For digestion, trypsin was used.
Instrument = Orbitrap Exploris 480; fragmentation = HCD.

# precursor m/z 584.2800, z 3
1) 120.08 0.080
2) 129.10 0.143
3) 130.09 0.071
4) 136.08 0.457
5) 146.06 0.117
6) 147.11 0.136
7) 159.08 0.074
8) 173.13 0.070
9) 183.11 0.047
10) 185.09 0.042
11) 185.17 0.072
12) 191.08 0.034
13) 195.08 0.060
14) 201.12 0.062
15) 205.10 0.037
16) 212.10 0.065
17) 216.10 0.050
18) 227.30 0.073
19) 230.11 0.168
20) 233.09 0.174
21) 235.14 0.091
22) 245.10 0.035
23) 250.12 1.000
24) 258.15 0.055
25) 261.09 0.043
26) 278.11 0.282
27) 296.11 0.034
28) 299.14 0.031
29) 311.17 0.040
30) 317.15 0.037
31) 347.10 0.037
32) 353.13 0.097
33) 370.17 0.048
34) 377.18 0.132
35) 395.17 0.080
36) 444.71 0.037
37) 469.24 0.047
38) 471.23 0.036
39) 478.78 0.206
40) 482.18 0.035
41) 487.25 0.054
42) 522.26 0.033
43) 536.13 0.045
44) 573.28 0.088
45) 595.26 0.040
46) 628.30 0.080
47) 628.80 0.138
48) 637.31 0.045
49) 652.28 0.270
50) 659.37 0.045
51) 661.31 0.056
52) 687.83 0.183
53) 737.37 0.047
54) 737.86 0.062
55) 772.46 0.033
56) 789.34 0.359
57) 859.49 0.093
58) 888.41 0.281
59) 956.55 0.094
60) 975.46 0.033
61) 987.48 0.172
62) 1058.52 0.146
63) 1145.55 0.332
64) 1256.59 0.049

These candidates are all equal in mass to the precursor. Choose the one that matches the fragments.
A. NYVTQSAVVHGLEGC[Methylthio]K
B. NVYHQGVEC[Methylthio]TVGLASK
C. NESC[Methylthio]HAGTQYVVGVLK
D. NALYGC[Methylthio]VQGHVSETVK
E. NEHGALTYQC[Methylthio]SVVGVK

A (NYVTQSAVVHGLEGC[Methylthio]K). The number of matched b and y ions is 19 for A, 3 for B, 1 for C, 1 for D and 3 for E.

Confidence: very strong
Fragment assignments: 250.12 is a2 | 136.08 is Imm-Y | 789.34 is y7 | 1145.55 is y11 | 278.11 is b2 | 888.41 is y8 | 652.28 is y6 | 687.83 is y13++ | 987.48 is y9 | 230.11 is internal TQ | 1058.52 is y10 | 129.10 is y1-H2O | 628.80 is y12-NH3++ | 147.11 is y1 | 377.18 is b3 | 353.13 is y3 | 573.28 is y11++ | 395.17 is y7++ | 628.30 is y12-H2O++ | 159.08 is internal SA | 130.09 is y1-NH3 | 173.13 is internal VT-CO | 212.10 is internal TQ-H2O | 201.12 is internal VT | 258.15 is internal SAV | 216.10 is internal QS | 1256.59 is y12-NH3 | 737.37 is y14++ | 183.11 is internal VT-H2O | 637.31 is y12++ | 261.09 is b2-NH3 | 595.26 is y5 | 444.71 is y8++ | 317.15 is internal TQS | 482.18 is y4 | 296.11 is y2 | 299.14 is internal TQS-H2O